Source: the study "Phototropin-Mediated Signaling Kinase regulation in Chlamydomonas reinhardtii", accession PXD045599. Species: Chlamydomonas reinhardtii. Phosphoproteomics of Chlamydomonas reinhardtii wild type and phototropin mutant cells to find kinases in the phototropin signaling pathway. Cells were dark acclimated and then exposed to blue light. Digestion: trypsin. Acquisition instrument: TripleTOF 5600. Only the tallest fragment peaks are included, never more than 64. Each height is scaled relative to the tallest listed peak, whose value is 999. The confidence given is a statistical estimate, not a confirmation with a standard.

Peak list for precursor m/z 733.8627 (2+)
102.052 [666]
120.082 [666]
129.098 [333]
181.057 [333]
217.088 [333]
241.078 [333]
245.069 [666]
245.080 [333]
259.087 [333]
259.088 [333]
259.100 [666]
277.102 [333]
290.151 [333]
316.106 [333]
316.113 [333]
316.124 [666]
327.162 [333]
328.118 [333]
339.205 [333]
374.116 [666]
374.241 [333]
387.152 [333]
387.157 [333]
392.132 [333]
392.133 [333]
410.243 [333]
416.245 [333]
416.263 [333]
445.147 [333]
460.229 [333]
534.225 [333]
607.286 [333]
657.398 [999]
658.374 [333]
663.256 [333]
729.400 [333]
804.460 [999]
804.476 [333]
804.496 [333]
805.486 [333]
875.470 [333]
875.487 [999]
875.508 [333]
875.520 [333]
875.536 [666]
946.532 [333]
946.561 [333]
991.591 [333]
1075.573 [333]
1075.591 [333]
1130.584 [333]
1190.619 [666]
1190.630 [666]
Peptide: KTSVLGAFAAEDEE 99%
Molecular formula: C63H99N15O25
Monoisotopic mass: 1465.6937 Da
Matched intensity: 34%
Bonds covered: 7 of 13
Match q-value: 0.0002
Neutral mass: 1465.711 Da
Annotation:
102.052 [666] [?]
120.082 [666] [imm(F)]
129.098 [333] [?]
181.057 [333] [?]
217.088 [333] [?]
241.078 [333] [?]
245.069 [666] [?]
245.080 [333] [?]
259.087 [333] [?]
259.088 [333] [y_2-H2O]
259.100 [666] [?]
277.102 [333] [y_2]
290.151 [333] [internal AFA]
316.106 [333] [?]
316.113 [333] [internal AED]
316.124 [666] [?]
327.162 [333] [?]
328.118 [333] [?]
339.205 [333] [?]
374.116 [666] [y_3-H2O]
374.241 [333] [?]
387.152 [333] [internal AAED]
387.157 [333] [?]
392.132 [333] [y_3]
392.133 [333] [?]
410.243 [333] [?]
416.245 [333] [b_4]
416.263 [333] [?]
445.147 [333] [?]
460.229 [333] [?]
534.225 [333] [?]
607.286 [333] [?]
657.398 [999] [b_7]
658.374 [333] [?]
663.256 [333] [y_6]
729.400 [333] [?]
804.460 [999] [b_8]
804.476 [333] [?]
804.496 [333] [?]
805.486 [333] [?]
875.470 [333] [?]
875.487 [999] [?]
875.508 [333] [b_9]
875.520 [333] [?]
875.536 [666] [?]
946.532 [333] [b_10]
946.561 [333] [?]
991.591 [333] [?]
1075.573 [333] [b_11]
1075.591 [333] [?]
1130.584 [333] [?]
1190.619 [666] [b_12]
1190.630 [666] [?]